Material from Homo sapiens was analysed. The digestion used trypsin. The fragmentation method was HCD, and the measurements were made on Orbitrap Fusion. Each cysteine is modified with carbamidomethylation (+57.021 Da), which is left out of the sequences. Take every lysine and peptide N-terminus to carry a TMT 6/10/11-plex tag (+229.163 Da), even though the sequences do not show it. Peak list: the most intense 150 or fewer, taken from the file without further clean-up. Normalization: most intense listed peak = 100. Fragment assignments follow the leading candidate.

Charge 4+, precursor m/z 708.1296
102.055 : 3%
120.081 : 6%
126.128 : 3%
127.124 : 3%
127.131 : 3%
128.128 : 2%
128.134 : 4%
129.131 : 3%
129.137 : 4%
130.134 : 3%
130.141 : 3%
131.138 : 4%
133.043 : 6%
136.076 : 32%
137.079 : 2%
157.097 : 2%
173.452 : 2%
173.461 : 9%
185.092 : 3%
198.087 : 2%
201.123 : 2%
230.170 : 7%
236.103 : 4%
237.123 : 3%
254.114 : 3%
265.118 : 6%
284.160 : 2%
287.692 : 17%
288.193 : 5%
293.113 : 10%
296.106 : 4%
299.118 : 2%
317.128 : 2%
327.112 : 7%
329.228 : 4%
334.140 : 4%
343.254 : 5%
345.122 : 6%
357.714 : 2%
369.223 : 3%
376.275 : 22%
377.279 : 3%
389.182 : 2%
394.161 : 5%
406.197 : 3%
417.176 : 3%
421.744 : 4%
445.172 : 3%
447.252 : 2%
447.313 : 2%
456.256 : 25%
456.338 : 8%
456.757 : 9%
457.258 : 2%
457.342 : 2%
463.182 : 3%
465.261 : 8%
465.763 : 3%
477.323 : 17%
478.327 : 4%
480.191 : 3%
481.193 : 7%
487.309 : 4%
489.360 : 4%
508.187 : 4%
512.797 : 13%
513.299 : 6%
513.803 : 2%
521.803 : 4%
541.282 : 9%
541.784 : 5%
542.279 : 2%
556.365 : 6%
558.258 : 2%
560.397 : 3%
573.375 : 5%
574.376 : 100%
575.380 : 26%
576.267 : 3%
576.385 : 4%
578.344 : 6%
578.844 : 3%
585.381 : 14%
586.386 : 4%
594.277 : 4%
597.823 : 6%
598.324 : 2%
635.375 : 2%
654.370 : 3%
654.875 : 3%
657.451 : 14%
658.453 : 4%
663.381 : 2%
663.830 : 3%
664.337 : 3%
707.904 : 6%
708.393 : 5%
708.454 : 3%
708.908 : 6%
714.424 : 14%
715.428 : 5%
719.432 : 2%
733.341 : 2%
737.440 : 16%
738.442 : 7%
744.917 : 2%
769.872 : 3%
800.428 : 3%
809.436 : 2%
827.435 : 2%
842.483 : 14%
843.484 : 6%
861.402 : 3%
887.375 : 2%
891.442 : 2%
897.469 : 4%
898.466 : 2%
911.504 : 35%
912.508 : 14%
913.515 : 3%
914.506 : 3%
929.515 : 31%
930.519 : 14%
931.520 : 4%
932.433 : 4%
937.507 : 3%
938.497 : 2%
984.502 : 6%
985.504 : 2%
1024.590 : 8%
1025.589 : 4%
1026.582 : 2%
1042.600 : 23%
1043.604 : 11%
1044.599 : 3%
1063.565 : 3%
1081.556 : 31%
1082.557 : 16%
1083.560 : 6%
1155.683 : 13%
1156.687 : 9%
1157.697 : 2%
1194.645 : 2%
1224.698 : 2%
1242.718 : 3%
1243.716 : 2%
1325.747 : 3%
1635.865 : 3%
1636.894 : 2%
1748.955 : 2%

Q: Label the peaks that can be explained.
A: 376.275 y(1), 477.323 y(2), 574.376 y(3), 287.692 y(3) 2+, 737.440 y(4), 369.223 y(4) 2+, 897.469 y(5), 984.502 y(6), 1081.556 y(7), 541.282 y(7) 2+, 1194.645 y(8), 597.823 y(8) 2+, 343.254 b(1), 456.338 b(2), 585.381 b(3), 714.424 b(4), 842.483 b(5), 929.515 b(6), 1042.600 b(7), 1155.683 b(8), 1242.718 b(9), 1635.865 b(12), 1748.955 b(13), 556.365 y(3)-H2O, 719.432 y(4)-H2O, 911.504 b(6)-H2O, 1024.590 b(7)-H2O, 1224.698 b(9)-H2O, 1325.747 b(10)-H2O, 157.097 PS-CO internal, 185.092 PS internal, 201.123 SL internal, 237.123 TY-CO internal, 265.118 TY internal, 293.113 YE internal, 327.112 PSC-H2O internal, 345.122 PSC internal, 394.161 TYE internal, 406.197 YEL internal, 481.193 STYE internal, 508.187 PSCY internal, 102.055 imm. E, 133.043 imm. C(cam), 136.076 imm. Y, 230.170 whole tag, 126.128 reporter ion, 127.124 reporter ion, 127.131 reporter ion, 128.128 reporter ion, 128.134 reporter ion, 129.131 reporter ion, 129.137 reporter ion, 130.134 reporter ion, 130.141 reporter ion, 131.138 reporter ion, 137.079 imm. Y 13C, 288.193 y(3) 2+ 13C, 377.279 y(1) 13C, 457.342 b(2) 13C, 478.327 y(2) 13C, 541.784 y(7) 2+ 13C, 575.380 y(3) 13C, 576.385 y(3) 13C2, 586.386 b(3) 13C, 598.324 y(8) 2+ 13C, 715.428 b(4) 13C, 738.442 y(4) 13C, 843.484 b(5) 13C, 898.466 y(5) 13C, 912.508 b(6)-H2O 13C, 913.515 b(6)-H2O 13C2, 930.519 b(6) 13C, 931.520 b(6) 13C2, 985.504 y(6) 13C, 1025.589 b(7)-H2O 13C, 1043.604 b(7) 13C, 1044.599 b(7) 13C2, 1082.557 y(7) 13C, 1083.560 y(7) 13C2, 1156.687 b(8) 13C, 1157.697 b(8) 13C2, 1243.716 b(9) 13C

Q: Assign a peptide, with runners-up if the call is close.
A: IIEEQSLLSTYELPSCYPTK (99%)